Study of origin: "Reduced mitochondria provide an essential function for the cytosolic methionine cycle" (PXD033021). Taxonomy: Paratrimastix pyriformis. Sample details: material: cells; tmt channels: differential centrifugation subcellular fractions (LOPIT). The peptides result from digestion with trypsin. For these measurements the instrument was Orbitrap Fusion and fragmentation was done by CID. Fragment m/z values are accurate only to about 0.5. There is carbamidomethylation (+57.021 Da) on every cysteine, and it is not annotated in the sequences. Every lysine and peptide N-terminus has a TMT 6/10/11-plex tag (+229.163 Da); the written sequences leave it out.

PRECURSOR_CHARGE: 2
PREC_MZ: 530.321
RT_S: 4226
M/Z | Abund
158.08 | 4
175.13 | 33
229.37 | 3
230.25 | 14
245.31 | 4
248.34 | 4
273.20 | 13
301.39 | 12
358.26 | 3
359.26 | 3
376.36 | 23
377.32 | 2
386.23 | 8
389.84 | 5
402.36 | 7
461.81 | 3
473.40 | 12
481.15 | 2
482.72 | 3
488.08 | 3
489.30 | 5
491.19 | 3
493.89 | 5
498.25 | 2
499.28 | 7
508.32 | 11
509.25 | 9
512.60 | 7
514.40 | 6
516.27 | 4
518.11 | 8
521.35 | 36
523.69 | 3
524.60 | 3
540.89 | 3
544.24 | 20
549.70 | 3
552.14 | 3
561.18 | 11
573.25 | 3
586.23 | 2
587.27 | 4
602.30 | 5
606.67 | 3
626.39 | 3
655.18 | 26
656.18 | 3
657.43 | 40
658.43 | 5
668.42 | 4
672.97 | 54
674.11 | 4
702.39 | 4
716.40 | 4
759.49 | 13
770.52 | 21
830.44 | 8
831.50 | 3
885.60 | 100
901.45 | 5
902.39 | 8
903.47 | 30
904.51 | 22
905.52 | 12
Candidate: ATAALLDR, probability 99%
Modifications: only the fixed ones
Formula: C43[13C]4H83N12[15N]O14
Theoretical neutral mass: 1058.6287 Da
Intensity explained: 47%
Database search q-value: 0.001
Species: Paratrimastix pyriformis
Precursor neutral mass: 1058.627 Da
Explained peaks: 158.08 y(1)-NH3 | 175.13 y(1) | 273.20 a(1) | 301.39 b(1) | 386.23 y(3)-NH3 | 402.36 b(2) | 473.40 b(3) | 498.25 y(4)-H2O | 499.28 y(4)-NH3 | 521.35 parent-H2O^2 | 544.24 b(4) | 657.43 b(5) | 759.49 y(7) | 770.52 b(6) | 885.60 b(7)